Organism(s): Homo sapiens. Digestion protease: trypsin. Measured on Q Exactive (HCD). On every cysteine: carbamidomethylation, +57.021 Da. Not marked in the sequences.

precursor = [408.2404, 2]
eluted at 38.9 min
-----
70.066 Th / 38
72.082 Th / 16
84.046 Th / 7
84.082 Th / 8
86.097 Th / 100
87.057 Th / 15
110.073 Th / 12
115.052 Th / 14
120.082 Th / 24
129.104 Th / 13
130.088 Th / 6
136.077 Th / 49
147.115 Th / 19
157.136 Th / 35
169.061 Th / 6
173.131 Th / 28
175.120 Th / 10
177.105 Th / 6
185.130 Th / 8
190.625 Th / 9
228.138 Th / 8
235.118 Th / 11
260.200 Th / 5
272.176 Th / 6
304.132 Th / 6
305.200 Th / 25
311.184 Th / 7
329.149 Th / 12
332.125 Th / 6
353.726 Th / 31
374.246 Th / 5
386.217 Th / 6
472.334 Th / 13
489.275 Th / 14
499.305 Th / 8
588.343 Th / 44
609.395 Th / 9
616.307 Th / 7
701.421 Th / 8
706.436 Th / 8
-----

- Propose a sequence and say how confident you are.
  NLVDNIK (very high, 99%)

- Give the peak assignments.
  - 72.082: Imm-V
- 84.082: Imm-K-NH3
- 86.097: Imm-L/I
- 87.057: a1
- 129.104: y1-H2O
- 130.088: y1-NH3
- 147.115: y1
- 228.138: b2
- 260.200: y2
- 329.149: internal-VDN
- 374.246: y3
- 489.275: y4
- 588.343: y5
- 701.421: y6

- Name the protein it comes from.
  Serine/threonine-protein kinase SMG1 (SMG1, Q96Q15), residues 3406 to 3412.

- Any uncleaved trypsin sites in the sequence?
  No, none.